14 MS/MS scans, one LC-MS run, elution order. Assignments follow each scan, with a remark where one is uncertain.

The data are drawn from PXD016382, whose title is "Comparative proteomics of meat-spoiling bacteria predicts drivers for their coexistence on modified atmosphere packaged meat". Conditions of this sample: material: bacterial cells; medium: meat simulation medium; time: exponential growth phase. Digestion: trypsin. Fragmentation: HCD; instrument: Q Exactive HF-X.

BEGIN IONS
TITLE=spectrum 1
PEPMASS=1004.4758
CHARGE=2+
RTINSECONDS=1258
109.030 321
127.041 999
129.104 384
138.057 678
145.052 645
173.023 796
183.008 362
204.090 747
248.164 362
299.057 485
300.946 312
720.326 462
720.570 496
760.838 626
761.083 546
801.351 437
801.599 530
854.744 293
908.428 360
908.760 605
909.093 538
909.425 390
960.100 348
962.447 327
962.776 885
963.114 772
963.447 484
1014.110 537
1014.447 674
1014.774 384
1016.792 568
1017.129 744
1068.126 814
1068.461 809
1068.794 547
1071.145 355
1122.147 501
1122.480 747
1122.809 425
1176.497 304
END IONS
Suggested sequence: no peptide assigned
Measured neutral mass: 2006.937 Da

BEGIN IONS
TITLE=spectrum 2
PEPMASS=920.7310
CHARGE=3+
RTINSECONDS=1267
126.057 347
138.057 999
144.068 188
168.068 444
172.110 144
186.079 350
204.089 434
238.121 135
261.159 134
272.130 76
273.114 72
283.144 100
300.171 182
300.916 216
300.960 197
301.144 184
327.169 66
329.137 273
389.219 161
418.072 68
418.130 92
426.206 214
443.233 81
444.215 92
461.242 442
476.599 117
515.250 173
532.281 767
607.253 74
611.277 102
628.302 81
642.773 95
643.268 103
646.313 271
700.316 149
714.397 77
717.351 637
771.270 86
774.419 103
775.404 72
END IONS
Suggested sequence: no reliable match
Measured neutral mass: 2759.171 Da

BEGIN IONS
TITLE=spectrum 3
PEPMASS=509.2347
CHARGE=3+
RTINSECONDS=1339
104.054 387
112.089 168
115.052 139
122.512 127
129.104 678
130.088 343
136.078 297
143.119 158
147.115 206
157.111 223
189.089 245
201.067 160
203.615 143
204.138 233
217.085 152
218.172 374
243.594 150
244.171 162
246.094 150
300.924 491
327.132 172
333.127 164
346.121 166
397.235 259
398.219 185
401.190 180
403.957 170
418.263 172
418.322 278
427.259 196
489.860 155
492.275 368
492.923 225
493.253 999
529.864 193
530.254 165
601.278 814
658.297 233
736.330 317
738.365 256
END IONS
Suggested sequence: not identified
Measured neutral mass: 1524.682 Da

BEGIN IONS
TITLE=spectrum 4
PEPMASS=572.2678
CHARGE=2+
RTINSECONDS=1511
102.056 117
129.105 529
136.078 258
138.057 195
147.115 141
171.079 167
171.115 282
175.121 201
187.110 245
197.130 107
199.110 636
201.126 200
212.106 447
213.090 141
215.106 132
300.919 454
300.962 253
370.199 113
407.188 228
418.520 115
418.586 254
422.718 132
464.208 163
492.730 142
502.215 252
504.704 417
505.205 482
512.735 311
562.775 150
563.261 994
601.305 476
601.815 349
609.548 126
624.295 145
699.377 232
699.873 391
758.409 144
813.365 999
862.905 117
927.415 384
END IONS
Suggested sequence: no peptide assigned
Measured neutral mass: 1142.521 Da

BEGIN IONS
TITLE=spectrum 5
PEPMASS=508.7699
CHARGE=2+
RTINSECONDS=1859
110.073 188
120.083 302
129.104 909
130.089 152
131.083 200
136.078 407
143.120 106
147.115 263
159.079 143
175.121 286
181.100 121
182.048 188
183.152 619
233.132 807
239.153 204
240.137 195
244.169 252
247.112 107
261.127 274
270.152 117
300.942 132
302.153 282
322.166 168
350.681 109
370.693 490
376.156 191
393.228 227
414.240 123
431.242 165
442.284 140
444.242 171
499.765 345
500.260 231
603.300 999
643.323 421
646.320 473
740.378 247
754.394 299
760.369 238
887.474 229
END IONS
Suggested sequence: QKNPWMGR
How sure: 55%
Measured neutral mass: 1015.525 Da
Labelled peaks:
y(1): 175.121
b(2)-H2O: 239.153
b(2)-NH3: 240.137
y(5): 646.320
y(6): 760.369

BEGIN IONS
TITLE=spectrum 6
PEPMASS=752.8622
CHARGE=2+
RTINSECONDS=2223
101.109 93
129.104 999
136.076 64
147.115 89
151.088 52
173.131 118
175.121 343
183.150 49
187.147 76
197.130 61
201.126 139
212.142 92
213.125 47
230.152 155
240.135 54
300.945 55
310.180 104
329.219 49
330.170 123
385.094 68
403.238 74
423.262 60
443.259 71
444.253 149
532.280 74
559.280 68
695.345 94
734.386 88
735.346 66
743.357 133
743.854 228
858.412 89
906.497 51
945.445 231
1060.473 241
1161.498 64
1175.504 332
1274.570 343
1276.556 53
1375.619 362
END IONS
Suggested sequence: no peptide assigned
Measured neutral mass: 1503.710 Da

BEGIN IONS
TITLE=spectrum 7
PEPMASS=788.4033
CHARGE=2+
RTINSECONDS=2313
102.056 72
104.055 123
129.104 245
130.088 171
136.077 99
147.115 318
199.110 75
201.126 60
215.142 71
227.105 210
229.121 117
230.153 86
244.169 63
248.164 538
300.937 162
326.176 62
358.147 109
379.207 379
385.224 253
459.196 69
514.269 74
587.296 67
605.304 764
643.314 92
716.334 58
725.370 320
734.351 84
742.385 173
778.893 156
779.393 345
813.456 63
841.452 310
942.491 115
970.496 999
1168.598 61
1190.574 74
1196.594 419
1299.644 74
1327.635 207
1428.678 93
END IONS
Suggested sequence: no confident match
Measured neutral mass: 1574.792 Da

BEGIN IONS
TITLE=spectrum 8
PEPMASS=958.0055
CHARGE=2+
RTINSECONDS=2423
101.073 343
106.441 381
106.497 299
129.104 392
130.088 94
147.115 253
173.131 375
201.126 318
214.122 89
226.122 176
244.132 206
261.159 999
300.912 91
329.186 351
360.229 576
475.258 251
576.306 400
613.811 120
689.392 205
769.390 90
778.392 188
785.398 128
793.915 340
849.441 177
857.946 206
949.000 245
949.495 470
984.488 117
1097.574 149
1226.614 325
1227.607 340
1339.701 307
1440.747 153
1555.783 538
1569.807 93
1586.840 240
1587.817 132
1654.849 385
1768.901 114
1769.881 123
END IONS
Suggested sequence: SIDIIFEIRADESAHAK
How sure: 60%
Next best: SIDIFIEIRADESAHAK, 15%
The order of two neighbouring residues is in doubt.
Measured neutral mass: 1913.996 Da
Labelled peaks for the first candidate:
y(1)-H2O: 129.104
y(1)-NH3: 130.088
y(1): 147.115
a(2): 173.131
b(2): 201.126
y(11)^2: 613.811
b(6): 689.392
b(15)^2: 849.441
y(15)^2: 857.946
precursor-H2O^2: 949.000
precursor-NH3^2: 949.495
y(9): 984.488
y(10): 1097.574
y(11): 1226.614
y(11) M+1: 1227.607
b(16): 1768.901

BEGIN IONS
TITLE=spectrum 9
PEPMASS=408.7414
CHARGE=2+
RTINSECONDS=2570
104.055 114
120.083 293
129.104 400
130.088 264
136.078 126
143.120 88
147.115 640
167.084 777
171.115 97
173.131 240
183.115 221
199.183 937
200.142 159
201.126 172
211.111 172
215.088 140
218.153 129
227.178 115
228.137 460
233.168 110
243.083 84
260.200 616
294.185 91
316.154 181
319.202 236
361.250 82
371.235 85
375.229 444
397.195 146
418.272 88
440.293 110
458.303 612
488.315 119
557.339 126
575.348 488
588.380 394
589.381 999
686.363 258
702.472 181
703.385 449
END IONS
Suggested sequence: LNMPTIK
How sure: 95%
PTMs: none; Molecular formula: C36H65N9O10S; Precursor error: +13.1 ppm; Bonds covered: 6 of 6; Measured neutral mass: 815.468 Da
Labelled peaks:
imm(M): 104.055
y(1)-H2O: 129.104
y(1)-NH3: 130.088
y(1): 147.115
a(2): 200.142
b(2)-NH3: 211.111
b(2): 228.137
y(2): 260.200
y(3): 361.250
y(4)-H2O: 440.293
y(4): 458.303
y(6)-NH3: 686.363
y(6): 703.385

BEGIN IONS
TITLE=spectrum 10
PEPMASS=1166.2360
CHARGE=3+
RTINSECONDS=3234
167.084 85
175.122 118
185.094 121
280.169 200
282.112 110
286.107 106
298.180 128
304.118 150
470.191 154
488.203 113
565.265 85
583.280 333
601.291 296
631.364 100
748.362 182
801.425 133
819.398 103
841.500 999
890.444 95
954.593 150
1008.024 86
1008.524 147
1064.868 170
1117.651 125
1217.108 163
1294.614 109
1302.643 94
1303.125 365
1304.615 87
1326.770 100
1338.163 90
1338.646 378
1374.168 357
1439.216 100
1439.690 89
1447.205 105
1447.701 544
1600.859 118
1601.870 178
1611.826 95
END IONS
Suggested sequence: TSDEAIFAAGDSC[+57.0215]AVHYNPTGGSAYIPLATNAVR
How sure: 60%
Measured neutral mass: 3495.686 Da
Labelled peaks:
y(1): 175.122
b(3)-H2O: 286.107
b(3): 304.118
y(6): 631.364
y(8): 841.500
y(9): 954.593
y(10): 1117.651

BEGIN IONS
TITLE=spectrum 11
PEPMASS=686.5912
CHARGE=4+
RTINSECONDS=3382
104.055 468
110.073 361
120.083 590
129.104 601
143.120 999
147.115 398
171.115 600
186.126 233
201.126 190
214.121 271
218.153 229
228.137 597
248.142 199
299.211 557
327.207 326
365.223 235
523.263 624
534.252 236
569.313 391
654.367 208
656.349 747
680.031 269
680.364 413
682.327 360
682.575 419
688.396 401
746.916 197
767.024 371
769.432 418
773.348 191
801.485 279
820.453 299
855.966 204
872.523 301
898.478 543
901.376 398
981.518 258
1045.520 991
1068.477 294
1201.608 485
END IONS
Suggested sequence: unidentified
Measured neutral mass: 2742.336 Da

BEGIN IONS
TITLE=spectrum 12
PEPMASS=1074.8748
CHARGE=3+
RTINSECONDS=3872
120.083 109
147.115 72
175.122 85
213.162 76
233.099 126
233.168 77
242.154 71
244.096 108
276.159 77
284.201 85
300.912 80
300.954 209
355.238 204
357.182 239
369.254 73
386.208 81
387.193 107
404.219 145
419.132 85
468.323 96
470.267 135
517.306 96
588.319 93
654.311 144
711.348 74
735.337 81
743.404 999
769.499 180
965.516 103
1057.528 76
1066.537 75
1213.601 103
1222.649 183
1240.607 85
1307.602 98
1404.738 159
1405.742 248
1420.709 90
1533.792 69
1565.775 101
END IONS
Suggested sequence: FLQDSKEC[+57.0215]VEALIQAFEENDIPEIQEK
How sure: 90%
PTMs: carbamidomethylation on C8; Molecular formula: C141H220N34O50S; Precursor error: +18.2 ppm; Bonds covered: 8 of 26; Measured neutral mass: 3221.603 Da
Labelled peaks:
imm(F): 120.083
y(1): 147.115
a(2): 233.168
int LQ: 242.154
int QD: 244.096
y(2): 276.159
int LIQ: 355.238
int LQD: 357.182
y(3)-H2O: 386.208
y(3)-NH3: 387.193
y(3): 404.219
y(4): 517.306
b(11)^2: 654.311
y(6): 743.404
b(21)^2: 1240.607
b(11): 1307.602
b(12): 1420.709
b(13): 1533.792

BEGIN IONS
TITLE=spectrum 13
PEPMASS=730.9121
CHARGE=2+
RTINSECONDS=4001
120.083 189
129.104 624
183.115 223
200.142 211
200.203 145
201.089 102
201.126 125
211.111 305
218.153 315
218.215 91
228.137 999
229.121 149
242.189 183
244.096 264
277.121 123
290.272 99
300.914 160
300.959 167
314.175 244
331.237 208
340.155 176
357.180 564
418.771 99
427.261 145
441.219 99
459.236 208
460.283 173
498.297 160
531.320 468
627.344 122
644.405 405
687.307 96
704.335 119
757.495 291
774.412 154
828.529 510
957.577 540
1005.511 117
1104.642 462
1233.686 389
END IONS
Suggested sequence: no peptide assigned
Measured neutral mass: 1459.810 Da

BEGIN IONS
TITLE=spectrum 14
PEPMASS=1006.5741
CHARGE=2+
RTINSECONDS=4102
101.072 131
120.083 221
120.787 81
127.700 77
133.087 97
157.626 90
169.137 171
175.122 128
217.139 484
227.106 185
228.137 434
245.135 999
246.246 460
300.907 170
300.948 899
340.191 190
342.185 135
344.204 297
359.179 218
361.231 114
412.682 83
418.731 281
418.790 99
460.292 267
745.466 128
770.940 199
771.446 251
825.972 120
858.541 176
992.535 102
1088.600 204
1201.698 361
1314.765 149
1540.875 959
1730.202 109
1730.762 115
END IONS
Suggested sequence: IMVQPEIIDDLTAITLAR
How sure: 99%
PTMs: none; Molecular formula: C89H154N22O28S; Precursor error: +15.5 ppm; Bonds covered: 10 of 17; Measured neutral mass: 2011.134 Da
Labelled peaks:
imm(Q): 101.072
y(1): 175.122
a(2): 217.139
int PE: 227.106
int VQ: 228.137
b(2): 245.135
int PEI: 340.191
b(3): 344.204
int MVQ: 359.179
y(4): 460.292
y(7): 745.466
y(14)^2: 770.940
y(14)^2 M+1: 771.446
y(15)-H2O^2: 825.972
y(8): 858.541
y(10): 1088.600
y(11): 1201.698
y(12): 1314.765
y(14): 1540.875